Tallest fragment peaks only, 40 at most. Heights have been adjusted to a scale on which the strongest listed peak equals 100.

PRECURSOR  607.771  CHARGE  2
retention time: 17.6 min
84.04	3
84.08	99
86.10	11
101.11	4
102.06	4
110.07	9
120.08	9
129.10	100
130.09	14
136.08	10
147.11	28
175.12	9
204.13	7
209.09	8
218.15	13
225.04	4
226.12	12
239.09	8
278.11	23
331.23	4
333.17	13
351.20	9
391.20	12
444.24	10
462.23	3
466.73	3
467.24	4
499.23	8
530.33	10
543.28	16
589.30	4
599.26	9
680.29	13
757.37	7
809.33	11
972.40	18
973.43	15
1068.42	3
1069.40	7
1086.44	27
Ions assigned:
84.04: imm E-H2O
84.08: imm K-NH3
101.11: a(1)
102.06: imm E
129.10: y(1)-H2O
130.09: y(1)-NH3
136.08: imm Y
147.11: y(1)
226.12: b(2)-NH3
333.17: y(3)
462.23: y(4)
599.26: parent-NH3 2+
680.29: y(6)
809.33: y(7)
972.40: y(8)
1068.42: b(9)
1069.40: y(9)-NH3
1086.44: y(9)
Candidate: KNYESMEGEK (99%)
Mods: none
Calculated mass: 1213.5285 Da
Bonds covered: 7 of 9
Precursor neutral mass: 1213.527 Da
Residues whose order the peaks leave open: S5-M6, G8-E9

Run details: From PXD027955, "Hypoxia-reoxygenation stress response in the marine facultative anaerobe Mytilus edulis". The biological material was derived from Mytilus edulis. Protein cleavage by trypsin. Source instrument: Q Exactive.